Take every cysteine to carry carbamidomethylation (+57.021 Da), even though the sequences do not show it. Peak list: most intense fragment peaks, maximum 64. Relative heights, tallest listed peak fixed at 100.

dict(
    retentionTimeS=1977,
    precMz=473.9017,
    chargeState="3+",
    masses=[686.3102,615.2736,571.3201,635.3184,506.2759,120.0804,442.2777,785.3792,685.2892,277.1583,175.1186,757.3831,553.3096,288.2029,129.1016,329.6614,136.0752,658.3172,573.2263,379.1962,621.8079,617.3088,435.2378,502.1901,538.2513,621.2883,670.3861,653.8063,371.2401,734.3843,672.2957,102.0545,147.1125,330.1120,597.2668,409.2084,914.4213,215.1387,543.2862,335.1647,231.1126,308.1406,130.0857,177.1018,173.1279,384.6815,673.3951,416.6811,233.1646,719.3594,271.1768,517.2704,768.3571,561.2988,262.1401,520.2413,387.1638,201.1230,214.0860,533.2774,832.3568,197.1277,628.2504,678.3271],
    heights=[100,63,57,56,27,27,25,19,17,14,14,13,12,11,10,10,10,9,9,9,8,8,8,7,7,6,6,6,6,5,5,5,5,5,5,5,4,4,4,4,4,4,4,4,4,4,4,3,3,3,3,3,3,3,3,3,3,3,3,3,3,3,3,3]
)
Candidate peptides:
- IDRDDAVEAM(+15.99)LR (99%)
Molecular formula: C57H98N18O22S | Intensity explained: 69% | Cleavages seen: 8 of 11 | Organism: Pisum sativum | Measured neutral mass: 1418.683 Da | Residues the ladder does not order: D2-D5
Marked peaks: y1 at 175.1186, y2 at 288.2029, y3 at 435.2378, y4 at 506.2759, y5 at 635.3184, y6 at 734.3843, y11++ at 653.8063, b5 at 615.2736, b5++ at 308.1406, b6 at 686.3102, b7 at 785.3792, b8 at 914.4213, y2-NH3 at 271.1768, y3-CH4SO at 371.2401, y4-CH4SO at 442.2777, y5-CH4SO at 571.3201, y5-H2O at 617.3088, y6-CH4SO at 670.3861, y11-CH4SO++ at 621.8079, b5-H2O at 597.2668, b7-NH3 at 768.3571, b7-NH3++ at 384.6815, a2 at 201.1230, a6 at 658.3172, a7 at 757.3831, internal-DRD at 387.1638, internal-DRDD at 502.1901, imm. E at 102.0545
Another precursor seems to contribute: GGFM(+15.99)EFDK, 2+, precursor 473.70. Ions: y1 at 147.1125, y2 at 262.1401, y3 at 409.2084, y4 at 538.2513, y5 at 685.2892, y6 at 832.3568

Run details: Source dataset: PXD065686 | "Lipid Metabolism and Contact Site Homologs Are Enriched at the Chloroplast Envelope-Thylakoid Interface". Organism of origin: Lathyrus oleraceus. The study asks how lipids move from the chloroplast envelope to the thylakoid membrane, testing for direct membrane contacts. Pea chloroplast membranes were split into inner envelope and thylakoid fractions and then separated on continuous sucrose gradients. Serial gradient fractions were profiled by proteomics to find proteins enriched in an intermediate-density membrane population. The sample: material: chloroplast membrane fraction; extract: sucrose gradient membrane fraction, in-gel tryptic digest. Protein cleavage by trypsin. Acquisition instrument: Orbitrap Eclipse.